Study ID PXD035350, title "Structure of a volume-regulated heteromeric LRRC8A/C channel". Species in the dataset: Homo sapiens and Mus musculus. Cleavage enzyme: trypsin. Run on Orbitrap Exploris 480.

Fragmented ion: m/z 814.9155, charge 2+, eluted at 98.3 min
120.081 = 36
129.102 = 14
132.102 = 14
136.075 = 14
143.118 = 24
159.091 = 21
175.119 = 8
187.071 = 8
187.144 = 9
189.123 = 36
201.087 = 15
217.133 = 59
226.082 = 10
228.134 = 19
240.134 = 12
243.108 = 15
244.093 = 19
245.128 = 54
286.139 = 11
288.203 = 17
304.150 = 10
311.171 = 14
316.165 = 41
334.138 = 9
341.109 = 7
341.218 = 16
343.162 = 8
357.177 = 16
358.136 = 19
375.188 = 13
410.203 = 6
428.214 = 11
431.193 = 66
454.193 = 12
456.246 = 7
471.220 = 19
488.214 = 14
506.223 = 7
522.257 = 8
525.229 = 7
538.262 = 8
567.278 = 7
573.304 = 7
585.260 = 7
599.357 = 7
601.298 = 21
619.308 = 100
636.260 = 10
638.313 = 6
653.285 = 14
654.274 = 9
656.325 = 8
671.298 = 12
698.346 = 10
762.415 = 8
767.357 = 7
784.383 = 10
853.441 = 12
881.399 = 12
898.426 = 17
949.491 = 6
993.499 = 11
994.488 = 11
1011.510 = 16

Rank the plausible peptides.
1. EALNQDINIPFANGI (99%)

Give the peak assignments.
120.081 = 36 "imm. F"
129.102 = 14 "unknown"
132.102 = 14 "y1"
136.075 = 14 "unknown"
143.118 = 24 "unknown"
159.091 = 21 "unknown"
175.119 = 8 "unknown"
187.071 = 8 "unknown"
187.144 = 9 "unknown"
189.123 = 36 "y2"
201.087 = 15 "b2"
217.133 = 59 "unknown"
226.082 = 10 "unknown"
228.134 = 19 "unknown"
240.134 = 12 "unknown"
243.108 = 15 "internal-ANG"
244.093 = 19 "unknown"
245.128 = 54 "unknown"
286.139 = 11 "y3-NH3"
288.203 = 17 "unknown"
304.150 = 10 "unknown"
311.171 = 14 "unknown"
316.165 = 41 "internal-PFA"
334.138 = 9 "unknown"
341.109 = 7 "unknown"
341.218 = 16 "internal-INI"
343.162 = 8 "internal-DIN"
357.177 = 16 "y4-NH3"
358.136 = 19 "internal-NQD"
375.188 = 13 "unknown"
410.203 = 6 "b4-H2O"
428.214 = 11 "b4"
431.193 = 66 "unknown"
454.193 = 12 "unknown"
456.246 = 7 "internal-DINI"
471.220 = 19 "internal-LNQD"
488.214 = 14 "unknown"
506.223 = 7 "unknown"
522.257 = 8 "unknown"
525.229 = 7 "unknown"
538.262 = 8 "b5-H2O"
567.278 = 7 "unknown"
573.304 = 7 "unknown"
585.260 = 7 "unknown"
599.357 = 7 "unknown"
601.298 = 21 "y6-NH3"
619.308 = 100 "unknown"
636.260 = 10 "unknown"
638.313 = 6 "unknown"
653.285 = 14 "b6-H2O"
654.274 = 9 "b6-NH3"
656.325 = 8 "unknown"
671.298 = 12 "b6"
698.346 = 10 "unknown"
762.415 = 8 "unknown"
767.357 = 7 "b7-NH3"
784.383 = 10 "b7"
853.441 = 12 "unknown"
881.399 = 12 "b8-NH3"
898.426 = 17 "b8"
949.491 = 6 "unknown"
993.499 = 11 "b9-H2O"
994.488 = 11 "b9-NH3"
1011.510 = 16 "b9"

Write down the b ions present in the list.
b2, b4, b6, b7, b8 and b9.

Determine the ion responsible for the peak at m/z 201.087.
m/z 201.087 is identified as b2, representing the first 2 residues (EA), charge 1+.

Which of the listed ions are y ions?
y1 and y2.